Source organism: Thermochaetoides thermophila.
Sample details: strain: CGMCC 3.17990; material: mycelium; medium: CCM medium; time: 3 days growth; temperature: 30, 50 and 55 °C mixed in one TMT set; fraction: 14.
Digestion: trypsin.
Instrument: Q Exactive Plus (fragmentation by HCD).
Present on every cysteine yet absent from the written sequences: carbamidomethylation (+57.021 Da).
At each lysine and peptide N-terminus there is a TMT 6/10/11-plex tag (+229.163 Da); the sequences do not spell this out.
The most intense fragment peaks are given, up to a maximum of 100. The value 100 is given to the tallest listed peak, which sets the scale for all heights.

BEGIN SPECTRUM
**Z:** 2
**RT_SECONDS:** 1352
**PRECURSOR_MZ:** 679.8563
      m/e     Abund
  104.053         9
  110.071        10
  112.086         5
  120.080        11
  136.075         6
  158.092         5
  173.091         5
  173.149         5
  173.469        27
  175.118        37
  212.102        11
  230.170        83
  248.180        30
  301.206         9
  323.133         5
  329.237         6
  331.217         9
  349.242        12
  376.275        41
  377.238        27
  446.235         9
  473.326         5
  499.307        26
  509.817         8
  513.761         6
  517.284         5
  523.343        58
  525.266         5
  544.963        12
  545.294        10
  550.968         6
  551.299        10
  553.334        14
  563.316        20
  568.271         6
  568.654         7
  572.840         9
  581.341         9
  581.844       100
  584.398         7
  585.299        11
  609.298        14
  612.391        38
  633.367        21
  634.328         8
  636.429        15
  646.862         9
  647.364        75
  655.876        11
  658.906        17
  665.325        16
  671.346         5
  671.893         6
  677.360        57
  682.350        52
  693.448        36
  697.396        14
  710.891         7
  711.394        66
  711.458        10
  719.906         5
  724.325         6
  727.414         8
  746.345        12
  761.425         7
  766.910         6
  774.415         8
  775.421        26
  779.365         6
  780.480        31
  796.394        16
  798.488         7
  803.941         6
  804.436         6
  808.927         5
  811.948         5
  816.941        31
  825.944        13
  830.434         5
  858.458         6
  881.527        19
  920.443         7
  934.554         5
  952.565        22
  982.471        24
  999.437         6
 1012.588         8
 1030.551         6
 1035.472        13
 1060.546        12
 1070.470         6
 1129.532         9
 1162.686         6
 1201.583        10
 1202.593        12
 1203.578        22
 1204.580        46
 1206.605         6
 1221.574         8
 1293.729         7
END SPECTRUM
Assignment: FWNPPPSER - 99%
Mods: only the fixed ones
Intensity explained: 24%
Cleavages seen: 5 of 8
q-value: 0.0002
Organism: Chaetomium thermophilum
Order taken from the database: P5-E8
Fragment assignments: 112.086 = R-NH3 immonium, 120.080 = F immonium, 158.092 = y1-NH3, 175.118 = y1, 230.170 = intact tag, 349.242 = a1, 377.238 = b1, 563.316 = b2, 568.271 = y5-NH3, 585.299 = y5, 665.325 = y6-NH3, 671.346 = precursor-NH3++, 677.360 = b3, 682.350 = y6, 774.415 = b4, 779.365 = y7-NH3, 796.394 = y7, 982.471 = y8